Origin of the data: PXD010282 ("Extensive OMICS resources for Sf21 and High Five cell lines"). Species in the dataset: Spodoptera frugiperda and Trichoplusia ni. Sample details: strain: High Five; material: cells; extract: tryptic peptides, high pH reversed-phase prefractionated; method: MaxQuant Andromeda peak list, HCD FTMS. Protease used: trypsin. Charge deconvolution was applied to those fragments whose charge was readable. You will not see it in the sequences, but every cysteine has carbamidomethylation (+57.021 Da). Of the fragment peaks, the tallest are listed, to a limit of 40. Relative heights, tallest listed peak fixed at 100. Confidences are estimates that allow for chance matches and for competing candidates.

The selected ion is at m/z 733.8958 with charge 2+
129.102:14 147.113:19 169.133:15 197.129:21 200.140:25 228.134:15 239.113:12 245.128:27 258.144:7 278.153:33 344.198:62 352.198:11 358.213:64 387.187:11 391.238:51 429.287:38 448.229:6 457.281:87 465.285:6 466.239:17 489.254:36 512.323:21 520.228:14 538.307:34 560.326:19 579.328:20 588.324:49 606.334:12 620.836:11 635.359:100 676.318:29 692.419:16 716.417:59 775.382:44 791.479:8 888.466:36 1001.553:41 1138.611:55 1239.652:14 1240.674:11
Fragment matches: 129.102 = y1-H2O, 147.113 = y1, 200.140 = a2, 228.134 = b2, 258.144 = y2-H2O, 352.198 = int ITH, 387.187 = y3-H2O, 448.229 = b4-H2O, 465.285 = b9-H2O++, 466.239 = b4, 520.228 = y4, 579.328 = b5, 676.318 = y6, 692.419 = b6, 775.382 = y7, 791.479 = b7, 888.466 = y8, 1001.553 = y9, 1138.611 = y10, 1239.652 = y11
Plausible peptides:
* NITHLIVGVDEEK: high, 99%
Elemental formula: C64H107N17O22
Error: -0.4 ppm
Explained intensity: 35%
Bond coverage: 8 of 12
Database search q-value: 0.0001
Protein match: Breast cancer type 1 susceptibility protein-like isoform X1 (LOC113497643, A0A7E5VXI2)
Taxon: Trichoplusia ni
Measured neutral mass: 1465.777 Da
Order not fixed by the main ion series: N1-I2, G8-V9, D10-E12